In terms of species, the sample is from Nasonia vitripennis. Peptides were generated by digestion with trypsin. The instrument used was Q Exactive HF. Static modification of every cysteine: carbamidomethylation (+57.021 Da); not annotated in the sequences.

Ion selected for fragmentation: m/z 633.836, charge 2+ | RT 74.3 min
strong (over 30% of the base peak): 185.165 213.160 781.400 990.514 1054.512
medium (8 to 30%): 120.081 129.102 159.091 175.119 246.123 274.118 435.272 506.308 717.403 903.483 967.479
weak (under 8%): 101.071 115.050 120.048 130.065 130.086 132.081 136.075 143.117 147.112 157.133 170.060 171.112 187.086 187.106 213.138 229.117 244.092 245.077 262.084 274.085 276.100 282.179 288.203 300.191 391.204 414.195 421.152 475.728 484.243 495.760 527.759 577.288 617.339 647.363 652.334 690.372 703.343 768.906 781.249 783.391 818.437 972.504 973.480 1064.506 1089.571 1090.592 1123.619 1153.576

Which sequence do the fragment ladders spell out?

The precursor has m/z 633.836 and charge 2+, which gives a neutral mass of 1265.657 Da.

We read the y series from the C-terminus, starting from water plus a proton (19.018):
y1 175.119: +156.101 = R
y2 288.203: +113.084 = L/I
y3 435.272: +147.069 = F
y4 506.308: +71.036 = A
y6 781.400: +275.092 = possibly M(+15.99) + Q (order not shown)
y7 967.479: +186.079 = W
y8 1054.512: +87.033 = S
y9 1153.576: +99.064 = V
Interval from the last y ion to the full peptide (MH+): 113.09 = L/I

b ladder as read from the N-terminus, with a proton (1.007) as the base:
b2 213.160: +212.153 = possibly L/I + V (order not shown)
b3 300.191: +87.031 = S

Together the steps give LVSW{275.092}AFLR, with each open stretch written as its mass. Mass does not tell L from I, so L stands for either.

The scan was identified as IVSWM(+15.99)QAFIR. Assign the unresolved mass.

M(+15.99)Q accounts for the 275.092 gap (calc. 275.094).
The whole peptide comes to 1265.659 Da, against 1265.657 measured.

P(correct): 0.99
Interpreted peaks: 175.119 y1+, 288.203 y2+, 435.272 y3+, 506.308 y4+, 781.400 y6+, 391.204 y6++, 967.479 y7+, 484.243 y7++, 1054.512 y8+, 527.759 y8++, 1153.576 y9+, 577.288 y9++, 213.160 b2+, 300.191 b3+, 617.339 y5-NH3+, 717.403 y6-CH4SO+, 903.483 y7-CH4SO+, 475.728 y7-NH3++, 990.514 y8-CH4SO+, 495.760 y8-CH4SO++, 282.179 b3-H2O+, 185.165 a2+, 187.106 internal VS, 246.123 internal SW-CO, 274.118 internal SW, 276.100 internal M(+15.99)Q, 421.152 internal SWM(+15.99), 101.071 immonium Q, 120.081 immonium F, 159.091 immonium W